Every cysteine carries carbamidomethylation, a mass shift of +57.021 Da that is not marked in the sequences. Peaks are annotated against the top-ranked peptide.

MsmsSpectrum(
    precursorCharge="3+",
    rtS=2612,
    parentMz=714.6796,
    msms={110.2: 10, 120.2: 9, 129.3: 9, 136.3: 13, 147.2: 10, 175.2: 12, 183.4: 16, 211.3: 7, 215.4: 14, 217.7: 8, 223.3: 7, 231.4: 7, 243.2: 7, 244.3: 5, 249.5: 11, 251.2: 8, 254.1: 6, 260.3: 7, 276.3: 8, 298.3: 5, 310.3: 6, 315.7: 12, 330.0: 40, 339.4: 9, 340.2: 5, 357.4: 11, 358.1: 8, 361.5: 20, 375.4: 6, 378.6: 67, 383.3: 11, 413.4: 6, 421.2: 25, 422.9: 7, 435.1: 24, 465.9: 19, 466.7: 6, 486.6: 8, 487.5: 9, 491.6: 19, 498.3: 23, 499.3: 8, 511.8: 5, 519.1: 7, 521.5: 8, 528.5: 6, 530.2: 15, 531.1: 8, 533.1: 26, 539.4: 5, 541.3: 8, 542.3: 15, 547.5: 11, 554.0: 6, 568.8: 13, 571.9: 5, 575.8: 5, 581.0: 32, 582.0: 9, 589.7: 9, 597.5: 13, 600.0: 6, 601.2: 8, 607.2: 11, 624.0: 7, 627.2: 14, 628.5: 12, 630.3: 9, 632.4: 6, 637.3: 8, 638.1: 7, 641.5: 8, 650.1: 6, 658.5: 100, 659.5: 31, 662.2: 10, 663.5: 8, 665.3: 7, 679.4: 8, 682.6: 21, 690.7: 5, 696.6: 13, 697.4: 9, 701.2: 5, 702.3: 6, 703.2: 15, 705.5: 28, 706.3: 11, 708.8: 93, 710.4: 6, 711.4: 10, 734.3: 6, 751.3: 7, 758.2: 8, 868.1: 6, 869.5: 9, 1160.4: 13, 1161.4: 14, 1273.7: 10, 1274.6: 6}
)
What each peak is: y1 +R = 175.2 | y4 +HGE = 498.3 | y5 +E = 627.2 | y8++ +SES = 465.9 | y10 +TE = 1160.4 | y10++ = 581.0 | y11 +L = 1273.7 | y11++ = 637.3 | b2 +RP = 254.1 | b3 +E = 383.3 | b5++ +FQ(+0.98) = 330.0 | b6++ +P = 378.6 | b7 +L = 869.5 | b9++ +LT = 542.3 | b10++ +E = 607.2 | y11-H2O++ = 628.5 | a1 = 129.3 | b4 or y9++ = 530.2 | b11-H2O++ or b5-H2O = 641.5 | p-H2O+++ = 708.8 | imm H = 110.2 | imm F = 120.2 | y4 iso1 = 499.3 | y11 iso1 = 1274.6
Possible identities:
- RPEFQ(+0.98)PLLTESESEHGER (prob. 55%)
- RPEFQPLLTESESEHGER isolated at M+1 (prob. 35%)
The 1 Da shift has two readings: isotope or deamidation.
Source protein: EPM2A-interacting protein 1 (Epm2aip1, Q8VEH5); Residues: 316-333

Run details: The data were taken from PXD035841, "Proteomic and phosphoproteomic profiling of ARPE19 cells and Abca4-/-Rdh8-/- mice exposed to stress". Species in the dataset: Homo sapiens and Mus musculus. Conditions of this sample: genotype: Abca4-/-Rdh8-/- double knockout; material: retina. Digestion of the proteins employed trypsin. Setup: Orbitrap Fusion Lumos, HCD. Fragment m/z values are accurate only to about 0.5.